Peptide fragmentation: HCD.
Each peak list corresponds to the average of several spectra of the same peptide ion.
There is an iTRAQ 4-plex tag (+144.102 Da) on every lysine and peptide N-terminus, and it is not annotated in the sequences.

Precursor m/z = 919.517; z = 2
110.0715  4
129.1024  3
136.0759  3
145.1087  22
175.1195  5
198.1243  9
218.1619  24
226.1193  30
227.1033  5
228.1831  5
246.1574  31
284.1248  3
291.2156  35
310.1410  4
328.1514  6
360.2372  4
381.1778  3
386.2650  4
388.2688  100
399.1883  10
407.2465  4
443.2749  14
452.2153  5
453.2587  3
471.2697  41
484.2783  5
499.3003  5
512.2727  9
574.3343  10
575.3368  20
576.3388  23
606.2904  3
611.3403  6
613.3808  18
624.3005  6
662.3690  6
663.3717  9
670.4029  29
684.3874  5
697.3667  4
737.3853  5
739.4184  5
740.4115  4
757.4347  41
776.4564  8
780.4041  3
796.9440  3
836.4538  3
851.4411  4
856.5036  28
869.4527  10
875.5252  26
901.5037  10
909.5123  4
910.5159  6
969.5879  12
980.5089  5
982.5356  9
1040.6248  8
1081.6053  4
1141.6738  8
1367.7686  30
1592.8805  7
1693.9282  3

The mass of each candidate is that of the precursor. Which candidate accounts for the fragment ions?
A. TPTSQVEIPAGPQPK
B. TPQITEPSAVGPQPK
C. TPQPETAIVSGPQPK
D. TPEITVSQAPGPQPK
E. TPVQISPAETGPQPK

Final answer: C, TPQPETAIVSGPQPK. In terms of matched b and y ions, the counts are 7 for A, 10 for B, 19 for C, 7 for D and 7 for E.

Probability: 0.99
Fragment assignments:
y1 291.2156
y2 388.2688
y4 613.3808
y5 670.4029
y6 757.4347
y7 856.5036
y8 969.5879
y9 1040.6248
y10 1141.6738
y12 1367.7686
y12++ 684.3874
y14 1592.8805
y14++ 796.9440
b1 246.1574
b3 471.2697
b5 697.3667
b7 869.4527
b8 982.5356
b9 1081.6053
y3-NH3 499.3003
y6-H2O 739.4184
y6-NH3 740.4115
b3-H2O 453.2587
b6-H2O 780.4041
b7-H2O 851.4411
a1 218.1619
a3 443.2749
p-H2O++ 910.5159
internal PQ-CO 198.1243
internal PQ 226.1193
internal PE 227.1033
internal PET-H2O 310.1410
internal PET 328.1514
internal PETA 399.1883
internal PQPE 452.2153
internal PETAI 512.2727
internal PETAIV 611.3403
internal PQPETA 624.3005
tag ion 145.1087